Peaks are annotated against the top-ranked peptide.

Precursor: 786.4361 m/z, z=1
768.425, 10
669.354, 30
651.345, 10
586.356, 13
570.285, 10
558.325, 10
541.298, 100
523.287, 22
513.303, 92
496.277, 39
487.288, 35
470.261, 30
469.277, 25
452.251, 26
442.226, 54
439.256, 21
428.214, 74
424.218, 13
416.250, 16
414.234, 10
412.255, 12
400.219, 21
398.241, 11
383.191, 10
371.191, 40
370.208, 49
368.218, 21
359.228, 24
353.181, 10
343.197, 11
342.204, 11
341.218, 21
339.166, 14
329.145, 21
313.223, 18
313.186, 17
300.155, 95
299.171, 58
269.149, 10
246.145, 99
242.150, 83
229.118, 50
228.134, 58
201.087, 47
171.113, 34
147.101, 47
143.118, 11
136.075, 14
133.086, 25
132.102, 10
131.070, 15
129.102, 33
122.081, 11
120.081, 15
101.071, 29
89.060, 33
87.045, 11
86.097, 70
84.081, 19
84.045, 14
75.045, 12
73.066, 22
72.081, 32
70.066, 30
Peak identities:
| m/z | ion |
|---|---|
| 72.081 | imm V |
| 84.045 | imm E-H2O |
| 86.097 | imm L/I |
| 101.071 | imm Q |
| 201.087 | b2+ |
| 228.134 | y2-H2O+ |
| 242.150 | internal-AGL |
| 246.145 | y2+ |
| 299.171 | internal-GLQ |
| 300.155 | b3+ |
| 341.218 | y3-H2O+ |
| 343.197 | a4+ |
| 353.181 | b4-H2O+ |
| 359.228 | y3+ |
| 370.208 | internal-AGLQ |
| 371.191 | b4+ |
| 398.241 | y4-H2O+ |
| 400.219 | a5+ |
| 416.250 | y4+ |
| 428.214 | b5+ |
| 470.261 | y5-NH3+ |
| 487.288 | y5+ |
| 513.303 | a6+ |
| 523.287 | b6-H2O+ |
| 541.298 | b6+ |
| 586.356 | y6+ |
| 651.345 | b7-H2O+ |
| 669.354 | b7+ |
| 768.425 | p-H2O+ |
First choice: AEVAGLQV (0.99)
Calculated monoisotopic mass: 785.4283 Da | Share of listed intensity explained: 62% | Backbone bonds with an ion: 6 of 7 | Source protein: Phosphatidylinositol 3,4,5-trisphosphate-dependent Rac exchanger 1 protein (PREX1, Q8TCU6) | Position in protein: 657-664 | Precursor neutral mass: 785.429 Da | Stretches of unproven order: A1-E2

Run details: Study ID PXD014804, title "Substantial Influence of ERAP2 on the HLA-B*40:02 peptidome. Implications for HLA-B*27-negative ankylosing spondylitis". This sample is of Homo sapiens origin. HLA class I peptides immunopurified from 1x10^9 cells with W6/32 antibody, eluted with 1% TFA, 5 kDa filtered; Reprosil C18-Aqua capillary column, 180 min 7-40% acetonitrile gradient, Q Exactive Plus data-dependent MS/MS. Sample conditions: strain: HMy2.C1R transfected with HLA-B*40:02; material: B lymphoblastoid cells; extract: HLA class I-bound peptides (W6/32 immunoaffinity, acid elution). Prep note: protease digestion skipped. The experiment used HCD for fragmentation.